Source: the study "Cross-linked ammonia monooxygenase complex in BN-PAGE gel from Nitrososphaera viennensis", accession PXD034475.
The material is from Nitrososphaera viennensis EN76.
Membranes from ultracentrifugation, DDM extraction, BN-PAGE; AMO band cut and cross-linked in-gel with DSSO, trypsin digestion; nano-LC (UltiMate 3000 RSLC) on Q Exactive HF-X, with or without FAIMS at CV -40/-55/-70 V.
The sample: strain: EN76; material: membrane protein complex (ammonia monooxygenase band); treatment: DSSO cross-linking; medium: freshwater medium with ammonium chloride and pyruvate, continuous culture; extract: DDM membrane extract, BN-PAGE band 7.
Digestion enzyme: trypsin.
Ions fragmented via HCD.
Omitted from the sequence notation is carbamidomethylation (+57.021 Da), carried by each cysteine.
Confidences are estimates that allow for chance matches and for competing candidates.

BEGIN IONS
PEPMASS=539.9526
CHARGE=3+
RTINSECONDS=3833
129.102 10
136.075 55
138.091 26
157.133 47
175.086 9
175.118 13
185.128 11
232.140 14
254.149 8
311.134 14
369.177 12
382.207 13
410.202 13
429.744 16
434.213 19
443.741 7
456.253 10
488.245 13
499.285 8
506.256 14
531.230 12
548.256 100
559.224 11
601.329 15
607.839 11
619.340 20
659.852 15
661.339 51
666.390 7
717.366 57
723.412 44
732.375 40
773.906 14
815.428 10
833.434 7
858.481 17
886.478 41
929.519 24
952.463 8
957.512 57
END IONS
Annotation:
y1+ +R: 175.12
y2+ +G: 232.14
y3+ +W(ox): 434.21
y4+ +N: 548.26
y5+ +I: 661.34
y6+ +A: 732.38
y8+ +GY: 952.46
y11++ +RPL: 659.85
y12++ +D: 717.37
y13++ +L: 773.91
b2+ +AL: 185.13
b4+ +DR: 456.25
b6+ +PL: 666.39
b7+ +G: 723.41
b8+ +Y: 886.48
b8++: 443.74
b9+ +A: 957.51
y4-NH3+: 531.23
a2+: 157.13
a8+: 858.48
a9+: 929.52
immonium Y: 136.08
Sequence: ALDRPLGYAINW(ox)GR
Chance of being right: 90%
Modifications: oxidation on W12 | Theoretical neutral mass: 1616.8423 Da | Share of listed intensity explained: 74% | Bond coverage: 12 of 13 | Protein match: NADH-quinone oxidoreductase subunit B (nuoB, A0A060HIR2) | Species: Nitrososphaera viennensis | Observed mass: 1616.836 Da | Order not shown by the fragments: P5-L6